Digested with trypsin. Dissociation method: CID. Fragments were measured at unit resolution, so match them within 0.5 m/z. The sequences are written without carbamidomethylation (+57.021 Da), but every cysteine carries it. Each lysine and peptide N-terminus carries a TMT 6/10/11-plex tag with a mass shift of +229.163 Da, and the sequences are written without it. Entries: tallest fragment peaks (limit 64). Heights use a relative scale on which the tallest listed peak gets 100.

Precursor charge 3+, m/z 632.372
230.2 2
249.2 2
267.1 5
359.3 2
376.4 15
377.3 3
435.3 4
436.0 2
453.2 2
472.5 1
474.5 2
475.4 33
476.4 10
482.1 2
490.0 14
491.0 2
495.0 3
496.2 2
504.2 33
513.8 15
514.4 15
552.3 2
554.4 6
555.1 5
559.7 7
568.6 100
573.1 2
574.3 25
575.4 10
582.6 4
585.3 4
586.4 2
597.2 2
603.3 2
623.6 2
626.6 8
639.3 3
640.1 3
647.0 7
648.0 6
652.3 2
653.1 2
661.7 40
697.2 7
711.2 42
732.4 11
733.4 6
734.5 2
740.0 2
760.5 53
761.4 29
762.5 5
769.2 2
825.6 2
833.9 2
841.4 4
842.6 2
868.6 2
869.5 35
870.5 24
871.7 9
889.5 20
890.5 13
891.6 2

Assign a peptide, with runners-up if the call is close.
ELLFHHEWVVK
ID confidence: 99%

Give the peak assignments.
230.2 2 ?
249.2 2 ?
267.1 5 ?
359.3 2 ?
376.4 15 y1
377.3 3 y1 iso1
435.3 4 b5++
436.0 2 ?
453.2 2 ?
472.5 1 ?
474.5 2 ?
475.4 33 y2
476.4 10 y2 iso1
482.1 2 ?
490.0 14 ?
491.0 2 ?
495.0 3 ?
496.2 2 ?
504.2 33 b6++
513.8 15 y6++
514.4 15 ?
552.3 2 ?
554.4 6 ?
555.1 5 ?
559.7 7 ?
568.6 100 b7++
573.1 2 ?
574.3 25 y3
575.4 10 y3 iso1
582.6 4 y7++
585.3 4 b3
586.4 2 b3 iso1
597.2 2 ?
603.3 2 ?
623.6 2 ?
626.6 8 ?
639.3 3 ?
640.1 3 ?
647.0 7 ?
648.0 6 ?
652.3 2 ?
653.1 2 ?
661.7 40 b8++
697.2 7 ?
711.2 42 b9++
732.4 11 b4
733.4 6 b4 iso1
734.5 2 ?
740.0 2 ?
760.5 53 y4
761.4 29 y4 iso1
762.5 5 ?
769.2 2 y10++
825.6 2 ?
833.9 2 ?
841.4 4 ?
842.6 2 ?
868.6 2 ?
869.5 35 b5
870.5 24 b5 iso1
871.7 9 ?
889.5 20 y5
890.5 13 y5 iso1
891.6 2 ?

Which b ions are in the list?
b3, b4, b5, b6, b7, b8 and b9.

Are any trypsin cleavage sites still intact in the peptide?
No missed sites.